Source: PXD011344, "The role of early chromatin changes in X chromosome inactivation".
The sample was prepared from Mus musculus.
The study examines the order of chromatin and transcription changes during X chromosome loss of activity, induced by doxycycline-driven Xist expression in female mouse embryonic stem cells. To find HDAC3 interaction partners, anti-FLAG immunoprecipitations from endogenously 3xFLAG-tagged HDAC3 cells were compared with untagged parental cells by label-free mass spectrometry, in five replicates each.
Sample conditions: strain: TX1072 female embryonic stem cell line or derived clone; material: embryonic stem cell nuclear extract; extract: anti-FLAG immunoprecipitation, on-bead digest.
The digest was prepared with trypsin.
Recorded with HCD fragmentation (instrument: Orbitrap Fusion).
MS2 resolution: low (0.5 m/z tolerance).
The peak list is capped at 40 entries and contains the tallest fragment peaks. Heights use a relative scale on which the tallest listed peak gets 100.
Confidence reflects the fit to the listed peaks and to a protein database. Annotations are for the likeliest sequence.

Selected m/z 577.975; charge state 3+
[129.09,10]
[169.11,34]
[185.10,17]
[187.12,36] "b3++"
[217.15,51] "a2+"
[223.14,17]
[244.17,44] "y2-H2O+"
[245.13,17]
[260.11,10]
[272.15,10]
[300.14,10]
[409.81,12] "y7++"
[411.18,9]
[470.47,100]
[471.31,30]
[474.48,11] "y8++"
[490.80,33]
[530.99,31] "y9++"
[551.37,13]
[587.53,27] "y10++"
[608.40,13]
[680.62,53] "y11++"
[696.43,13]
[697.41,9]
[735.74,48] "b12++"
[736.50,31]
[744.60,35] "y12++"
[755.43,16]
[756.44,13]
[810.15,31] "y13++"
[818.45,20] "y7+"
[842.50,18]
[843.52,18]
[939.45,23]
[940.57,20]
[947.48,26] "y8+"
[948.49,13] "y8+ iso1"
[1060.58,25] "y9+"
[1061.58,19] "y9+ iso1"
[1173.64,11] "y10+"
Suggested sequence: IMQWIIEGEKEISR (prob. 0.99)
Mods: none; Theoretical neutral mass: 1730.9025 Da; Species: Mus musculus